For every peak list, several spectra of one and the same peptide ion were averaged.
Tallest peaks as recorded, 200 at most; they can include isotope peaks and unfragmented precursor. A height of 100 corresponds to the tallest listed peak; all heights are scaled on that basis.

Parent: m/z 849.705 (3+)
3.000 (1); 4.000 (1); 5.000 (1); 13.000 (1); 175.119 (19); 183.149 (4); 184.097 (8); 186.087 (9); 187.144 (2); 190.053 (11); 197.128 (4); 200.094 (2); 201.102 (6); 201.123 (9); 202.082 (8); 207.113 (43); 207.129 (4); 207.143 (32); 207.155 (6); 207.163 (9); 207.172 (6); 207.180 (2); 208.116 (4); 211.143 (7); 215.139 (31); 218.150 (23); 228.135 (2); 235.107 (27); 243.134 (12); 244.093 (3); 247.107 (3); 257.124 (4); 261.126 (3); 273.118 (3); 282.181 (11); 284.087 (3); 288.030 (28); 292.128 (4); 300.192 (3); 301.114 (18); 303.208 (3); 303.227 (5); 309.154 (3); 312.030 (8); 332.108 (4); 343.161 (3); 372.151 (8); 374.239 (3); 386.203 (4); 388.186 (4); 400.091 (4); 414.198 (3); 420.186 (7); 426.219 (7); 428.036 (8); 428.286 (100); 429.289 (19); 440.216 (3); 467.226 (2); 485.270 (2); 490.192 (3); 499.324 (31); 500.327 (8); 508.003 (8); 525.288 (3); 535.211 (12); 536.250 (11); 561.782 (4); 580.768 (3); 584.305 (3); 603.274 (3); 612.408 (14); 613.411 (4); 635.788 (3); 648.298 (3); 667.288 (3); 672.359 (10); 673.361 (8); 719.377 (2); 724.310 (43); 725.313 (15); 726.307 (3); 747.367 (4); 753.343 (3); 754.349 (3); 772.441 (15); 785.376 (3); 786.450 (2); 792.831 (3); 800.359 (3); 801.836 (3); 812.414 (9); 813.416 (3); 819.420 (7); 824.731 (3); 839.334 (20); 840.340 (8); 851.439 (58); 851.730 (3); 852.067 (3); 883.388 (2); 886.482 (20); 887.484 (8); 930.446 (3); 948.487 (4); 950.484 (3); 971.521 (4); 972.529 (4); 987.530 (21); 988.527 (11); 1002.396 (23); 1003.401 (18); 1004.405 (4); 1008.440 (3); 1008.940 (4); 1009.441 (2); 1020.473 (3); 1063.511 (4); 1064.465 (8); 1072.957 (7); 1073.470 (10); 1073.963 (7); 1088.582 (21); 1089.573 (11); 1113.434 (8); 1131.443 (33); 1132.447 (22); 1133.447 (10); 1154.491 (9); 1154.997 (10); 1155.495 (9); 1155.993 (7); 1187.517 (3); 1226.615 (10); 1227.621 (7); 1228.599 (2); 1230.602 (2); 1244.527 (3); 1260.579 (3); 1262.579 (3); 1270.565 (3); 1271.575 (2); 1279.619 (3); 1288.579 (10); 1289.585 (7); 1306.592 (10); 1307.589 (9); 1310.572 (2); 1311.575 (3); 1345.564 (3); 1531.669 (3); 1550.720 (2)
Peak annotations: 175.12 = y1+, 536.25 = y4+, 667.29 = y5+, 724.31 = y6+, 839.33 = y7+, 1002.40 = y8+, 1131.44 = y9+, 1244.53 = y10+, 1345.56 = y11+, 388.19 = b3+, 1113.43 = y9-H2O+, 207.11 = b2-H2O+, 197.13 = a2+, 725.31 = y6+ iso1, 726.31 = y6+ iso2, 840.34 = y7+ iso1, 1003.40 = y8+ iso1, 1004.41 = y8+ iso2, 1132.45 = y9+ iso1, 1133.45 = y9+ iso2
Suggested sequence: E(-18.01)LYEVEREGN(+0.98)TIEYDGMTMER, high, 90%
Cleavages seen: 10 of 20
Residues the ladder does not order: E1-Y3, E4-N10, T18-E20

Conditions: This one is from Escherichia coli. The method of fragmentation was HCD.